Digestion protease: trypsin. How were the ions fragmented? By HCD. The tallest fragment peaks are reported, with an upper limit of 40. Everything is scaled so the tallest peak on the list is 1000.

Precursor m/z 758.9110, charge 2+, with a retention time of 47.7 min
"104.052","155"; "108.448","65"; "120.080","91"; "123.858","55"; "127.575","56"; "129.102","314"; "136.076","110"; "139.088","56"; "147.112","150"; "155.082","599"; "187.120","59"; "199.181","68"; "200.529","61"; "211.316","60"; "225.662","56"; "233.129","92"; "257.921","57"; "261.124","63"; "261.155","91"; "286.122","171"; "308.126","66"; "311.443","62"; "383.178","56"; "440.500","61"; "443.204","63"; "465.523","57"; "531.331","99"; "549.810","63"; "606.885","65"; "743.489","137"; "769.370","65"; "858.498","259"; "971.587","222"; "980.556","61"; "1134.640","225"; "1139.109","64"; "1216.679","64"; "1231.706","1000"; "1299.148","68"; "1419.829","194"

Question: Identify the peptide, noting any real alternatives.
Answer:
#1 PGMPYLDIVREVK (0.99)

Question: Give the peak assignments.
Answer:
147.112 → y1+
531.331 → y4+
743.489 → y6+
858.498 → y7+
971.587 → y8+
1134.640 → y9+
1231.706 → y10+
155.082 → b2+
286.122 → b3+
383.178 → b4+
129.102 → y1-H2O+
233.129 → internal PY-CO
261.124 → internal PY
104.052 → imm M
136.076 → imm Y

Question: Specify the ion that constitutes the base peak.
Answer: m/z 1231.706: y10+, the last 10 residues (PYLDIVREVK), charge 1+.

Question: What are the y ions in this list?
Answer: y1, y4, y6, y7, y8, y9 and y10.

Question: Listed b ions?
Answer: b2, b3 and b4.